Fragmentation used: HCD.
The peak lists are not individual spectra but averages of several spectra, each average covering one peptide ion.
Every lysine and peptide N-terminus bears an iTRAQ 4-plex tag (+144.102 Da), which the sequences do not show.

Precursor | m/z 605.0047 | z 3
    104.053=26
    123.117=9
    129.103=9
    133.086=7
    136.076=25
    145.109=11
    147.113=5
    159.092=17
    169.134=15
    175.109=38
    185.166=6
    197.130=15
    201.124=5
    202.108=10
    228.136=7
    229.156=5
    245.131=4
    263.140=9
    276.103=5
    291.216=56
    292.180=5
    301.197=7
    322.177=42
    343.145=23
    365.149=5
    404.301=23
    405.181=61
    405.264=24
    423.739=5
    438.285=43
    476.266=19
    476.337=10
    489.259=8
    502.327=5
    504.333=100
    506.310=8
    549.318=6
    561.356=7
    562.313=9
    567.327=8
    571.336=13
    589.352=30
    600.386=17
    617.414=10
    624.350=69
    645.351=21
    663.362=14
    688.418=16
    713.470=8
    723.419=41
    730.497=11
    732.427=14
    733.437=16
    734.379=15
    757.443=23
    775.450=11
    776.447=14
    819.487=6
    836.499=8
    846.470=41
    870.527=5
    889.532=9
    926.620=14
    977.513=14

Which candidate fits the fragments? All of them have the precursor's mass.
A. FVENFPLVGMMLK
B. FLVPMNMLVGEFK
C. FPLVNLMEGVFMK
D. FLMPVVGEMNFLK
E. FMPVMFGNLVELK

The answer is B, FLVPMNMLVGEFK. Count of matched b and y ions: 4 for A, 12 for B, 3 for C, 5 for D and 3 for E.

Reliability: very strong, 99%
Peak annotations:
  291.22 y1+
  438.29 y2+
  567.33 y3+
  624.35 y4+
  723.42 y5+
  836.50 y6+
  292.18 b1+
  405.26 b2+
  504.33 b3+
  732.43 b5+
  846.47 b6+
  977.51 b7+
  549.32 y3-H2O+
  476.34 a3+
  169.13 internal VP-CO
  197.13 internal VP
  245.13 internal ML
  343.15 internal PMN
  104.05 imm(M)
  145.11 whole tag